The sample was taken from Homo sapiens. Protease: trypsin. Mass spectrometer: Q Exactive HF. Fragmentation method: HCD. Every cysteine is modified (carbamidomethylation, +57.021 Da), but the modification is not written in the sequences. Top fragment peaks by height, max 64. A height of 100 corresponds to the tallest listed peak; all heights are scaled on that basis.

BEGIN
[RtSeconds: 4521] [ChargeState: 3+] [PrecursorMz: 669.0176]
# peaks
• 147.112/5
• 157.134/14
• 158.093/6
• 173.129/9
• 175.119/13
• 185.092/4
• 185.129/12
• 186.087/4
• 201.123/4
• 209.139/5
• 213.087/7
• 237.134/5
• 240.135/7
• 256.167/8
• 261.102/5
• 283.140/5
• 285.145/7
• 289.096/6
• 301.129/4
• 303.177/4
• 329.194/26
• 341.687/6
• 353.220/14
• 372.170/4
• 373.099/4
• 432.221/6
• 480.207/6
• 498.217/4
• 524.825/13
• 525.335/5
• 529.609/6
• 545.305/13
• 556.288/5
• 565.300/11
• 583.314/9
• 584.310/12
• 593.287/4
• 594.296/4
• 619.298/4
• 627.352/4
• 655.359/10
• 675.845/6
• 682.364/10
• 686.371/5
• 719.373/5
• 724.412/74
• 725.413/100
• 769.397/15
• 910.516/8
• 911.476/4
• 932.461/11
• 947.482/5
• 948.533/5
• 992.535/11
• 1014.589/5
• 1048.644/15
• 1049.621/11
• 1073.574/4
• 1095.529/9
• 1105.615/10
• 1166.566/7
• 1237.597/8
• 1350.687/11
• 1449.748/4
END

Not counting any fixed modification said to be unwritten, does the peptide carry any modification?
No, none to report.

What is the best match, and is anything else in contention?
AIAYHVLAAYYSHLEGAR (prob. 99%)

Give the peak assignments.
m/z 175.119: y(1)
m/z 303.177: y(3)
m/z 432.221: y(4)
m/z 545.305: y(5)
m/z 682.364: y(6)
m/z 341.687: y(6) 2+
m/z 769.397: y(7)
m/z 932.461: y(8)
m/z 1095.529: y(9)
m/z 1166.566: y(10)
m/z 1237.597: y(11)
m/z 619.298: y(11) 2+
m/z 1350.687: y(12)
m/z 675.845: y(12) 2+
m/z 1449.748: y(13)
m/z 185.129: b(2)
m/z 256.167: b(3)
m/z 556.288: b(5)
m/z 655.359: b(6)
m/z 910.516: b(9)
m/z 1073.574: b(10)
m/z 158.093: y(1)-NH3
m/z 157.134: a(2)
m/z 372.170: internal AYH